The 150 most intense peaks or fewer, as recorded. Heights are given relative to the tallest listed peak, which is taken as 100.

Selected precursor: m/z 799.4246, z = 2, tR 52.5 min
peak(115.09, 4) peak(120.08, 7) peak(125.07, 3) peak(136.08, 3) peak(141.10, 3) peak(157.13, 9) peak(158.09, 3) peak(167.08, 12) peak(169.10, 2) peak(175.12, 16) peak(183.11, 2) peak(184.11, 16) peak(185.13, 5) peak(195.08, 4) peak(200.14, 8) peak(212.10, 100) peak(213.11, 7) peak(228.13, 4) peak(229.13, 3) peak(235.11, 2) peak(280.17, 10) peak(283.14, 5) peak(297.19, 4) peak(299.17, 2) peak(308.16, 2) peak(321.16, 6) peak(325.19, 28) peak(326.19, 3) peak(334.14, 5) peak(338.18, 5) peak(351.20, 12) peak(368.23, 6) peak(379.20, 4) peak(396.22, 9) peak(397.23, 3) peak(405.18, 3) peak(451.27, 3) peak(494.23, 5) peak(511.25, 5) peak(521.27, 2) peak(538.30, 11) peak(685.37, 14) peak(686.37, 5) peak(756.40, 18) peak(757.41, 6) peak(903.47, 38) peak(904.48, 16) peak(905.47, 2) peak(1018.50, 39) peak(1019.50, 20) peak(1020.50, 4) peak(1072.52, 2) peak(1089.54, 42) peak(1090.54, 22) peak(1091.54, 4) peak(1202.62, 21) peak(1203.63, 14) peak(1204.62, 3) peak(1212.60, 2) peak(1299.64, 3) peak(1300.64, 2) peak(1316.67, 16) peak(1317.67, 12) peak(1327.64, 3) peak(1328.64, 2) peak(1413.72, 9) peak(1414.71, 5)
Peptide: IAPNLADFAFSLYR (very strong, 99%)
Mods: none | Chemical formula: C76H112N18O20 | Theoretical neutral mass: 1596.8300 Da | Mass error: +2.9 ppm | Matched intensity: 90% | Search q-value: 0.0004 | Measured neutral mass: 1596.835 Da
Identified fragments: 212.10 is int PN, 1089.54 is y9, 1018.50 is y8, 903.47 is y7, 325.19 is int PNL, 1090.54 is y9 M+1, 1202.62 is y10, 1019.50 is y8 M+1, 756.40 is y6, 175.12 is y1, 904.48 is y7 M+1, 1316.67 is y11, 184.11 is int PN-CO, 685.37 is y5, 1203.63 is y10 M+1, 1317.67 is y11 M+1, 538.30 is y4, 396.22 is b4, 157.13 is a2, 1413.72 is y12, 200.14 is int NL-CO, 213.11 is int PN M+1, 120.08 is imm F, 757.41 is y6 M+1, 321.16 is y2-NH3, 368.23 is a4, 686.37 is y5 M+1, 185.13 is b2, 511.25 is int PNLAD, 1414.71 is y12 M+1, 283.14 is int APN, 334.14 is int ADF, 338.18 is y2, 1091.54 is y9 M+2, 228.13 is int NL, 1020.50 is y8 M+2, 379.20 is b4-NH3, 1204.62 is y10 M+2, 1299.64 is y11-NH3, 405.18 is int ADFA, 141.10 is int AP-CO, 326.19 is int PNL M+1, 397.23 is b4 M+1, 136.08 is imm Y, 451.27 is y3, 158.09 is y1-NH3, 905.47 is y7 M+2, 299.17 is int NLA, 521.27 is y4-NH3, 169.10 is int AP, 1300.64 is y11-NH3 M+1, 1072.52 is y9-NH3, 235.11 is int FS

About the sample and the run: Taxon: Equus caballus. Recorded for this sample: material: synovial fluid; extract: native (no depletion). The sample was digested using trypsin. Note that the instrument was Q Exactive.